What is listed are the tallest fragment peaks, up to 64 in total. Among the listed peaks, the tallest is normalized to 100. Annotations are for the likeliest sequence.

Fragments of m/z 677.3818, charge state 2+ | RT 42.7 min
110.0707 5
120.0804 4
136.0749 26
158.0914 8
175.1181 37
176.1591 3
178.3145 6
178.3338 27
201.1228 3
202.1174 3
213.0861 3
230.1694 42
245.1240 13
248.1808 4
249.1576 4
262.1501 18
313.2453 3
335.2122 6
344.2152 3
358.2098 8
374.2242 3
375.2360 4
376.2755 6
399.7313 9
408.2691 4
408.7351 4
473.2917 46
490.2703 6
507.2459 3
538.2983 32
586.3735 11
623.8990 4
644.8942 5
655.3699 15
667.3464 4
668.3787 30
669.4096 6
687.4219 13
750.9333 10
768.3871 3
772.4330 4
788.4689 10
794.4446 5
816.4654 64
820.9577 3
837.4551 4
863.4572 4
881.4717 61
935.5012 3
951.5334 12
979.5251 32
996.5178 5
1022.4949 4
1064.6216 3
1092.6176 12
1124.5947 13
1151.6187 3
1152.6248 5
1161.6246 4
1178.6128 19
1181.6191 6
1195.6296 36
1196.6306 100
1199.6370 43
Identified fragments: 136.0749 = immonium Y, 158.0914 = y1-NH3, 175.1181 = y1, 201.1228 = int. LS, 230.1694 = tag ion, 245.1240 = y2-NH3, 262.1501 = y2, 335.2122 = b4-H2O++, 344.2152 = b4++, 358.2098 = y3-NH3, 375.2360 = y3, 399.7313 = b5-H2O++, 408.7351 = b5++, 473.2917 = b2, 490.2703 = b6++, 507.2459 = int. LTEY, 538.2983 = y4, 586.3735 = b3, 667.3464 = y5, 668.3787 = precursor-H2O++, 669.4096 = b4-H2O, 687.4219 = b4, 768.3871 = y6, 788.4689 = a5, 816.4654 = b5, 863.4572 = y7-H2O, 881.4717 = y7, 951.5334 = a6, 979.5251 = b6, 996.5178 = y8, 1064.6216 = a7, 1092.6176 = b7, 1161.6246 = b8-H2O
ID: [+229.1629]-KDLTEYLSR (leaning) or K[+229.1629]DLTEYLSR (doubtful)
Protein: Heterogeneous nuclear ribonucleoprotein D-like (HNRNPDL, O14979)
Location: 162-170
Observed mass: 1352.749 Da

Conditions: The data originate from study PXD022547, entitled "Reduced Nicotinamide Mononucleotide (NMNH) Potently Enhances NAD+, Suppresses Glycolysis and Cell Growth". The sample analysed here came from Homo sapiens. The enzyme used for digestion was trypsin. Measured on Orbitrap Fusion Lumos (HCD).